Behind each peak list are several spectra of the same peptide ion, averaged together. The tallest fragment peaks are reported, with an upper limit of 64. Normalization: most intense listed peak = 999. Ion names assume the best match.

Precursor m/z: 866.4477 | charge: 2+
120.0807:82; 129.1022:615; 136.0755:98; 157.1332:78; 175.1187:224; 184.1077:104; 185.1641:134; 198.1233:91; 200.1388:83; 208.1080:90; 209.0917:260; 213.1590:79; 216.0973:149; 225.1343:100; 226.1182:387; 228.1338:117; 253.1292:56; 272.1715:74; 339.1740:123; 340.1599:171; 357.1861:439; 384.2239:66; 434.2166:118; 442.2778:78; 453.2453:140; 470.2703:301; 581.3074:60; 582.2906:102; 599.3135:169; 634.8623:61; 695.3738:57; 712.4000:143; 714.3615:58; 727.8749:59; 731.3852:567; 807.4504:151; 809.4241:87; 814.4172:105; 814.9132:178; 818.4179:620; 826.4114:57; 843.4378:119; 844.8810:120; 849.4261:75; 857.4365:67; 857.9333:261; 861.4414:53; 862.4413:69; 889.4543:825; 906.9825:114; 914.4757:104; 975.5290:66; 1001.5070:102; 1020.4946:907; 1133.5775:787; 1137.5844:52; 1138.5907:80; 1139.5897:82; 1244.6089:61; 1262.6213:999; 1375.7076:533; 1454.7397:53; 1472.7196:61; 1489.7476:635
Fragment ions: {"y1": 175.1187, "y3": 434.2166, "y6": 731.3852, "y7": 818.4179, "y8": 889.4543, "y9": 1020.4946, "y10": 1133.5775, "y11": 1262.6213, "y12": 1375.7076, "y13": 1489.7476, "y14²⁺": 809.4241, "b3": 357.1861, "b4": 470.2703, "b5": 599.3135, "b6": 712.4000, "b7": 843.4378, "b8": 914.4757, "b9": 1001.5070, "y6-NH3": 714.3615, "y11-H2O": 1244.6089, "y13-NH3": 1472.7196, "b2-H2O": 225.1343, "b2-NH3": 226.1182, "b3-H2O": 339.1740, "b3-NH3": 340.1599, "b4-NH3": 453.2453, "b5-H2O": 581.3074, "b5-NH3": 582.2906, "b6-NH3": 695.3738, "b7-NH3": 826.4114, "a4": 442.2778, "prec-H2O²⁺": 857.4365, "prec-NH3²⁺": 857.9333, "internal NI-CO": 200.1388, "internal NI": 228.1338}
Hits:
1) NKNIELMASPSIMQR, 99%
Modified residues: none
Theoretical neutral mass: 1730.8808 Da
Explained intensity: 75%
Bonds covered: 11 of 14
Protein's organism: Escherichia coli
Order taken from the database: P10-I12, M13-Q14

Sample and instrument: This one is from Escherichia coli. Fragmentation was done with HCD.